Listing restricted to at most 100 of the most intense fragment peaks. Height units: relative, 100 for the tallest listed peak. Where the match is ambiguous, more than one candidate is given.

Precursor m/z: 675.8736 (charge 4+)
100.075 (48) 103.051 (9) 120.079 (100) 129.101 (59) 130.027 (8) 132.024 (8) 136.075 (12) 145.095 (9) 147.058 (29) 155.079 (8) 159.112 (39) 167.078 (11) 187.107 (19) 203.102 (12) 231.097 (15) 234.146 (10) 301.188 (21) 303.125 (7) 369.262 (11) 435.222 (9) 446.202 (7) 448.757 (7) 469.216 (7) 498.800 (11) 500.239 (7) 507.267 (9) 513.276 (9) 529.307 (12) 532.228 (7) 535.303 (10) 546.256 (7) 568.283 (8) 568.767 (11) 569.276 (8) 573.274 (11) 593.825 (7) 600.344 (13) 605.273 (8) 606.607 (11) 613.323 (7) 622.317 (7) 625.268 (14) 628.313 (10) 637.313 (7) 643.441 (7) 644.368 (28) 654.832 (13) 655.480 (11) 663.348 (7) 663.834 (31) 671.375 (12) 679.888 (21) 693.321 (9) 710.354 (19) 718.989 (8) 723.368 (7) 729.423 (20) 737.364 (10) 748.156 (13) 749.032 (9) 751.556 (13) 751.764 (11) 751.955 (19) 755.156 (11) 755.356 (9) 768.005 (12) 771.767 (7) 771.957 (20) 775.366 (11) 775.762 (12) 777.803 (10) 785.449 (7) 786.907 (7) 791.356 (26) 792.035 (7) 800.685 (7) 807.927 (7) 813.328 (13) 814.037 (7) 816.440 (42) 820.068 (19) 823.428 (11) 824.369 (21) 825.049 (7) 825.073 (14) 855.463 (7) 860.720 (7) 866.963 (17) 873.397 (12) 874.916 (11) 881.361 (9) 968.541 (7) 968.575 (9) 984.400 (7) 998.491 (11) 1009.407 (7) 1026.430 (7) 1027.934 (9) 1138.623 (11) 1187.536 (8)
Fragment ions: 644.368 (y(11)^2) | 679.888 (y(12)^2) | 729.423 (y(13)^2) | 816.440 (y(14)^2) | 866.963 (y(15)^2) | 369.262 (b(3)) | 855.463 (b(9)) | 968.541 (b(10)) | 535.303 (b(11)^2) | 622.317 (b(12)^2) | 807.927 (y(14)-17^2) | 613.323 (b(12)-18^2) | 663.348 (b(13)-17^2) | 671.375 (parent-18^4) | 120.079 (F immonium)
Best match: VLRPGSSASLTC[Propionamide]VAPLSGVDFQLRR
Assignment confidence: low, 40%
Precursor neutral mass: 2699.465 Da

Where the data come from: Enzyme used for proteolysis: trypsin. The technique used to fragment the peptides was HCD.